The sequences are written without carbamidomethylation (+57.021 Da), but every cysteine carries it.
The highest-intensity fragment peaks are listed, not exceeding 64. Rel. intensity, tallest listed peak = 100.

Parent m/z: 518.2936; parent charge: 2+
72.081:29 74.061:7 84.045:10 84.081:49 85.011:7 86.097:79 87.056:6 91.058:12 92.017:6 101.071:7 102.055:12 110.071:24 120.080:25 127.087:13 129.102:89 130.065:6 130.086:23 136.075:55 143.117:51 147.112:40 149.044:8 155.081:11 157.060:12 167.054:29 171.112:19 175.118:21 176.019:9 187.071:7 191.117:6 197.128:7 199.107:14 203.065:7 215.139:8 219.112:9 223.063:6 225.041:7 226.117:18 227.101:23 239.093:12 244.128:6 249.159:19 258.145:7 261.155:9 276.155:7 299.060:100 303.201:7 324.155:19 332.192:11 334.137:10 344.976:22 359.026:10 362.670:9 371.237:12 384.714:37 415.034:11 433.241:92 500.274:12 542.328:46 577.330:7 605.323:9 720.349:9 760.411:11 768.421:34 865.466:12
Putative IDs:
1. GIPPEPLANK: 99%
Theoretical neutral mass: 1034.5760 Da
Intensity explained: 50%
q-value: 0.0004
Organism: Nitrospira moscoviensis
Stretches of unproven order: G1-I2, P4-E5, P6-L7
Ions assigned:
433.241  y8 2+
129.102  y1-H2O
86.097  immonium L/I
143.117  a2
84.081  immonium K-NH3
542.328  y5
147.112  y1
384.714  y7 2+
768.421  y7
130.086  y1-NH3
324.155  internal PPE
171.112  b2
102.055  immonium E
865.466  y8
332.192  y3
84.045  immonium E-H2O
261.155  y2
605.323  internal PPEPLA
244.128  y2-NH3
87.056  immonium N

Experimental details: Sample origin: Nitrospira moscoviensis. Sample details: run type: fraction series; strain: M-1; genome: NZ_CP011801.1; material: cells; medium: NOB mineral salts medium with nitrite; setting: membrane bioreactor, steady state; extract: soluble protein fraction, high pH reversed-phase fractionated; fraction: high pH fraction 3. The peptides result from digestion with trypsin. Run on Q Exactive.